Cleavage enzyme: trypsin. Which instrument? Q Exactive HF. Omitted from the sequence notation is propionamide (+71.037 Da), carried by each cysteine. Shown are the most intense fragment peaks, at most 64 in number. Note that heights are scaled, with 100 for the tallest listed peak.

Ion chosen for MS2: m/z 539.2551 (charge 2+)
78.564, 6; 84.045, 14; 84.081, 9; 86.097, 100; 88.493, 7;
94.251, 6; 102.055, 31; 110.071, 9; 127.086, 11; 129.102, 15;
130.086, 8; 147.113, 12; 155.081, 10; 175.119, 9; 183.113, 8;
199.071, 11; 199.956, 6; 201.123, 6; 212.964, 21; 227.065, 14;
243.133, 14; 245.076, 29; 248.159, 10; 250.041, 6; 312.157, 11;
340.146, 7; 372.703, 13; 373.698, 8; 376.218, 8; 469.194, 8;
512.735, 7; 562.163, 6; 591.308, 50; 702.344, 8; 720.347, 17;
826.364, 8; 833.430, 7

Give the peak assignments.
147.113 is y1 | 248.159 is y2 | 376.218 is y3 | 591.308 is y5 | 720.347 is y6 | 833.430 is y7 | 245.076 is b2 | 129.102 is y1-H2O | 130.086 is y1-NH3 | 702.344 is y6-H2O | 227.065 is b2-H2O | 340.146 is b3-H2O | 469.194 is b4-H2O | 102.055 is a1 | 243.133 is internal LE | 84.045 is E-H2O immonium | 84.081 is K-NH3 immonium | 86.097 is L/I immonium

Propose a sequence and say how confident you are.
EDLESQQTK
Est. probability: 99%

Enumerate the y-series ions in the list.
y1, y2, y3, y5, y6 and y7.